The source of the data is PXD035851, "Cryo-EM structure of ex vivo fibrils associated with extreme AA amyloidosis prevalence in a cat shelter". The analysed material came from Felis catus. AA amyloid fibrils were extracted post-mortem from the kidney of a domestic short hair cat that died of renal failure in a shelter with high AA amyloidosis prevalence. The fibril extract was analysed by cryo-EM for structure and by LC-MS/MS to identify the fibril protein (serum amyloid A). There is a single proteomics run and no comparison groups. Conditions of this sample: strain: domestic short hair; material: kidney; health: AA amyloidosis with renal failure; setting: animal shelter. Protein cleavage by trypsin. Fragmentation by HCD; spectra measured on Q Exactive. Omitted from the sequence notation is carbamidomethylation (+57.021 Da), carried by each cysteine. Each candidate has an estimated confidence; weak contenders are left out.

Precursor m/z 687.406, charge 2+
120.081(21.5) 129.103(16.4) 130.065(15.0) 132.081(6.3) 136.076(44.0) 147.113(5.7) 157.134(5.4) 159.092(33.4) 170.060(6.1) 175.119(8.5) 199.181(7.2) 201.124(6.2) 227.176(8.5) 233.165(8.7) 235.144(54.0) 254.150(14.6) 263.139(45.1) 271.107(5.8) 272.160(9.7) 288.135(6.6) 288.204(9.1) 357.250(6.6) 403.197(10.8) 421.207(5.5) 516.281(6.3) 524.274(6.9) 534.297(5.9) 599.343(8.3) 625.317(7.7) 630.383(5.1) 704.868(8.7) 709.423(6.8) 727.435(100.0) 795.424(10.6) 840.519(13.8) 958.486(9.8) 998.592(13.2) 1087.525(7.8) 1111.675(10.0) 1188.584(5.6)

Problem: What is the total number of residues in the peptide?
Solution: 13 amino acid residues.

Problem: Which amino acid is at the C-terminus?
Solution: K, that is, lysine.

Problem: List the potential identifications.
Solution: YVISAIPPTLTAK, 0.99

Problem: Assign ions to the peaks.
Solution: 727.435 = y7; 235.144 = a2; 263.139 = b2; 136.076 = Imm-Y; 129.103 = y1-H2O; 254.150 = internal-ISA-H2O; 840.519 = y8; 998.592 = y10; 1111.675 = y11; 272.160 = internal-ISA; 709.423 = y7-H2O; 516.281 = b5-H2O; 201.124 = y2-NH3; 534.297 = b5; 147.113 = y1; 630.383 = y6
Likely also present: WTEYGLTFTEK (2+, m/z 687.83): 288.135 = b2; 524.274 = y4; 625.317 = y5; 795.424 = y7; 958.486 = y8; 1087.525 = y9; 1188.584 = y10